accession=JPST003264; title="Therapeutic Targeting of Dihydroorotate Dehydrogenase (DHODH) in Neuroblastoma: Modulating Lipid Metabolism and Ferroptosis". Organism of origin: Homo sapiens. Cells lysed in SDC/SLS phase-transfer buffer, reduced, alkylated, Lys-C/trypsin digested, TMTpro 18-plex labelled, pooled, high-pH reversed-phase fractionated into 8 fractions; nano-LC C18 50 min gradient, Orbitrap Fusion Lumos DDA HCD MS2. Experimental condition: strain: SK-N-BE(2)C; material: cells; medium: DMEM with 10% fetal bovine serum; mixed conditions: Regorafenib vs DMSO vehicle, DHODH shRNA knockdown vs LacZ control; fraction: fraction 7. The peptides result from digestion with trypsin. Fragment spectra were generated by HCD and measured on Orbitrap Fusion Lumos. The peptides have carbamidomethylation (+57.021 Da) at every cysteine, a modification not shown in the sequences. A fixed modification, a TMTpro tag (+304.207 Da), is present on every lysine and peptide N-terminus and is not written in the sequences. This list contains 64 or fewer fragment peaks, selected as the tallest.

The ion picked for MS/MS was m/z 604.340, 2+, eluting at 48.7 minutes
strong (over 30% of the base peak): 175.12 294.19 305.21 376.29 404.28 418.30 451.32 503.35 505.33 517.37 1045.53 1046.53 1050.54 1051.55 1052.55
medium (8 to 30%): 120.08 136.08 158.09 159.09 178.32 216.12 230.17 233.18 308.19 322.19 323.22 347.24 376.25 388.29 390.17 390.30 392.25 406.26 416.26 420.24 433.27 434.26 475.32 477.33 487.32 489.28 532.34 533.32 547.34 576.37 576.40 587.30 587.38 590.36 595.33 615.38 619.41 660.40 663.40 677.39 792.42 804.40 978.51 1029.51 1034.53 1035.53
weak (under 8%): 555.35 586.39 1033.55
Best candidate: VWSLQDR (prob. 0.75)
Identified fragments:
175.12  y(1)+
804.40  y(6)+
404.28  b(1)+
590.36  b(2)+
677.39  b(3)+
1033.55  b(6)+
158.09  y(1)-NH3+
376.29  a(1)+
595.33  precursor-H2O++
159.09  W immonium
305.21  cleaved tag